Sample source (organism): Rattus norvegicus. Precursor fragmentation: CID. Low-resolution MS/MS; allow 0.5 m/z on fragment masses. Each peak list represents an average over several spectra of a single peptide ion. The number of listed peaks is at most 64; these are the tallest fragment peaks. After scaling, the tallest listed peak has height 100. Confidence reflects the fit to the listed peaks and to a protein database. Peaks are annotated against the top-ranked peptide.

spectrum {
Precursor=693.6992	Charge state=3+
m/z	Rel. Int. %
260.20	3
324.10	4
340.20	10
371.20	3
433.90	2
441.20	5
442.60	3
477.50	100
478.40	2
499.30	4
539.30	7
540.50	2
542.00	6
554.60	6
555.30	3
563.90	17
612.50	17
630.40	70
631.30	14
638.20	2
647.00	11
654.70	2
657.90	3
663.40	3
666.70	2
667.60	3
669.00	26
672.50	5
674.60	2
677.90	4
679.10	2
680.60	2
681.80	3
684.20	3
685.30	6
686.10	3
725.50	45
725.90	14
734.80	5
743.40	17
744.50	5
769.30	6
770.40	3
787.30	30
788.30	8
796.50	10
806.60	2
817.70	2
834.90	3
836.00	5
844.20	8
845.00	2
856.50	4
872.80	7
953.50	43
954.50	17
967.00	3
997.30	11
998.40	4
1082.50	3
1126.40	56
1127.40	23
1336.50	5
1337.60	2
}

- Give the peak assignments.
  260.20 y2; 630.40 y6; 743.40 y7; 856.50 y8; 477.50 y9++; 1082.50 y10; 542.00 y10++; 647.00 y12++; 539.30 b4; 787.30 b6; 997.30 b8; 499.30 b8++; 1126.40 b9; 563.90 b9++; 612.50 b10++; 1336.50 b11; 669.00 b11++; 725.50 b12++; 967.00 b17++; 769.30 b6-H2O; 844.20 b15-H2O++; 953.50 y9 or y17++; 631.30 y6 13C; 744.50 y7 13C; 770.40 b6-H2O 13C; 788.30 b6 13C; 998.40 b8 13C; 1127.40 b9 13C; 1337.60 b11 13C

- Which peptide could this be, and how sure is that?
  (+42.01)-MEHVFTPLEPLLPTGDLK
Probability correct: 99%

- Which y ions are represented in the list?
  y2, y6, y7, y8, y9, y10 and y12.

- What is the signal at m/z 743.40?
  That's y7 at m/z 743.40, in other words the last 7 residues (LPTGDLK), charge 1+.

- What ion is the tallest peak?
  The signal at m/z 477.50 corresponds to y9++, namely the last 9 residues (PLLPTGDLK), charge 2+.